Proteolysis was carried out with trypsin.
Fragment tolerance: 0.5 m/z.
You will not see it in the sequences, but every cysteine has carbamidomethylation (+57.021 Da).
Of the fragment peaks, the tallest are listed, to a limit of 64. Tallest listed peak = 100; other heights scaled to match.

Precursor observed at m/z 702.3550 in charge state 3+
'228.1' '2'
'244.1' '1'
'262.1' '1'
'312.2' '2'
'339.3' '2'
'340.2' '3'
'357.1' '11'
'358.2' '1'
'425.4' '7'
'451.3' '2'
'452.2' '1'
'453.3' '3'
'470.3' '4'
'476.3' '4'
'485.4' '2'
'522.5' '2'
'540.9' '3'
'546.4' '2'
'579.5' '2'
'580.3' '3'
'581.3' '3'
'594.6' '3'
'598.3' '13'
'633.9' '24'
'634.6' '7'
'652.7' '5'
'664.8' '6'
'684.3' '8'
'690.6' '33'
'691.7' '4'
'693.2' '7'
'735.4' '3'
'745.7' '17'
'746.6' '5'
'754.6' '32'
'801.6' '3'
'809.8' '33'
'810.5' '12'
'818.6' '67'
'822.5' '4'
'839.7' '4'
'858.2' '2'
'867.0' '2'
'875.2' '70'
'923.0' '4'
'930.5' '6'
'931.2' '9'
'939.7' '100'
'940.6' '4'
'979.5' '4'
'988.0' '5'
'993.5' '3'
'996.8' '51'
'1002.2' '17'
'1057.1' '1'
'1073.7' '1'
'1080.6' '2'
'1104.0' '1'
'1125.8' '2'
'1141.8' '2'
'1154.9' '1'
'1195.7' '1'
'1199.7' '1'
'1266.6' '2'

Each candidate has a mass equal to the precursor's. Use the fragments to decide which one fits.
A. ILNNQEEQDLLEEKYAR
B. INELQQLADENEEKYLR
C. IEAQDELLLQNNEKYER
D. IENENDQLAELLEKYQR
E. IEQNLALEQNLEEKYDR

Select B (INELQQLADENEEKYLR).

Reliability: confident, 99%
Marked peaks: 228.1 b2 | 339.3 b3-H2O | 340.2 b3-NH3 | 357.1 b3 | 358.2 b3 13C | 453.3 b4-NH3 | 470.3 b4 | 476.3 y7 2+ | 540.9 y8 2+ | 579.5 y4 | 580.3 b5-H2O | 581.3 b5-NH3 | 598.3 b5 or y9 2+ | 633.9 y10 2+ | 690.6 y11 2+ | 745.7 y12-H2O 2+ or y12-NH3 2+ | 754.6 y12 2+ | 818.6 y13 2+ | 822.5 b7-NH3 | 875.2 y14 2+ | 930.5 y15-H2O 2+ | 939.7 y15 2+ | 996.8 y16 2+ | 1080.6 y8 | 1266.6 y10